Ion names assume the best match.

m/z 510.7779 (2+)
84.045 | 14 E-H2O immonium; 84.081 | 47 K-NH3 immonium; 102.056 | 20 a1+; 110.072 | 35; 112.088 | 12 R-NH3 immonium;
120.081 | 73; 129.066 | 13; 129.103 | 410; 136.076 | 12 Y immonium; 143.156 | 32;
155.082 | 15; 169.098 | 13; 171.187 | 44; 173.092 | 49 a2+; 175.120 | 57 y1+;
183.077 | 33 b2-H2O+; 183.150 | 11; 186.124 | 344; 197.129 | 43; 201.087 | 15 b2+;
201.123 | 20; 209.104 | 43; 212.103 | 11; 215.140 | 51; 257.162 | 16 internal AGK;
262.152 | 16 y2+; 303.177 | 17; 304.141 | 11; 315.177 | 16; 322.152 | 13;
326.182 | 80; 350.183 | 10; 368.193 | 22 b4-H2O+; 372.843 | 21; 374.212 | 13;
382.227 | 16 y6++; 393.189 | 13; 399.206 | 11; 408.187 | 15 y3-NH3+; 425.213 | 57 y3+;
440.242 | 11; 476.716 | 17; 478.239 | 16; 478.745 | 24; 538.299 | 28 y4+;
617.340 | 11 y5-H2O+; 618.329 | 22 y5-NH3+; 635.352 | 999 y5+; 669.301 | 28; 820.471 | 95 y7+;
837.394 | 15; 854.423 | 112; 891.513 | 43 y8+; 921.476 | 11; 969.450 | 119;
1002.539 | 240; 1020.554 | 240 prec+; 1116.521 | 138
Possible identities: {"EAGKPIYSR": "confident"}
Modified residues: none
Chemical formula: C45H73N13O14
Monoisotopic mass: 1019.5400 Da
Precursor mass error: +1.2 ppm
Explained intensity: 47%
Bonds covered: 8 of 8
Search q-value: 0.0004
Protein match: Vacuolar fusion protein MON1 homolog B (MON1B, Q7L1V2)
Order taken from the database: none

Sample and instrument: The sample under study is from Homo sapiens. Note that the peptides were measured with no protease digestion. The spectra were recorded on orbitrap.